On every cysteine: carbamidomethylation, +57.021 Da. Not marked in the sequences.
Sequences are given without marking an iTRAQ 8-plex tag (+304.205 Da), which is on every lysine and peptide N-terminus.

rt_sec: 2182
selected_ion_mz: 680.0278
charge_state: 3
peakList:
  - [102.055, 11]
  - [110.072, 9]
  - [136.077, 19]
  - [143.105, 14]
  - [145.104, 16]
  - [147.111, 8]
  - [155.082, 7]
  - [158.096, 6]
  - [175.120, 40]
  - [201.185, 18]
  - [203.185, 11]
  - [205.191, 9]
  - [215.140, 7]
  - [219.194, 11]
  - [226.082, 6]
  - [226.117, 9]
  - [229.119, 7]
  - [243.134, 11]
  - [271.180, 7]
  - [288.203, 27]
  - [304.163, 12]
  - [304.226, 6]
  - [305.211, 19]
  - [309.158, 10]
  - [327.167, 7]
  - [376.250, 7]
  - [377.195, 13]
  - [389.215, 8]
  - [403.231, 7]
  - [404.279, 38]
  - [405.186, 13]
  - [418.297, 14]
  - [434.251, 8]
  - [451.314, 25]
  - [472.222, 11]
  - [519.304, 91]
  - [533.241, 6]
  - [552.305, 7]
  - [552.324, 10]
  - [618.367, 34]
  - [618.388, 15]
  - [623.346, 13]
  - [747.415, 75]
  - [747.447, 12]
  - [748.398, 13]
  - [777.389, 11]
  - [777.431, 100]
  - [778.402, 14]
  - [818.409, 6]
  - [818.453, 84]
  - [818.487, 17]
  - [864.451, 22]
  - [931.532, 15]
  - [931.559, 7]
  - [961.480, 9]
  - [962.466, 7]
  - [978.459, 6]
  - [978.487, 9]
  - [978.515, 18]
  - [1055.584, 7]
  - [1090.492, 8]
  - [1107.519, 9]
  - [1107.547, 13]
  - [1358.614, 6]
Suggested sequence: VDVEALENSPGATYIR, probability 99%
Cleavages seen: 13 of 15 | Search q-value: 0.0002 | Source protein: Signal recognition particle subunit SRP72 (SRP72, A0ABI7W306) | Organism: Felis catus | Measured neutral mass: 2037.062 Da
Marked peaks:
* 102.055 = E immonium
* 136.077 = Y immonium
* 155.082 = internal-PG
* 175.120 = y1
* 226.117 = internal-PGA
* 229.119 = internal-VE
* 243.134 = internal-LE
* 271.180 = y2-NH3
* 288.203 = y2
* 305.211 = intact tag
* 327.167 = internal-PGAT
* 389.215 = y7++
* 404.279 = b1
* 519.304 = b2
* 552.305 = y4
* 618.367 = b3
* 623.346 = y5
* 747.415 = b4
* 777.431 = y7
* 818.453 = b5
* 864.451 = y8
* 931.532 = b6
* 961.480 = y9-NH3
* 978.487 = y9
* 1090.492 = y10-NH3
* 1107.547 = y10

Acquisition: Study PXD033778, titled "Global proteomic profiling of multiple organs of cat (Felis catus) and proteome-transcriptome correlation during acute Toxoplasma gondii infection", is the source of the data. The sample was sourced from Felis catus. Sample details: time: 7 days post-infection. The protease used was trypsin. Source instrument: TripleTOF 5600.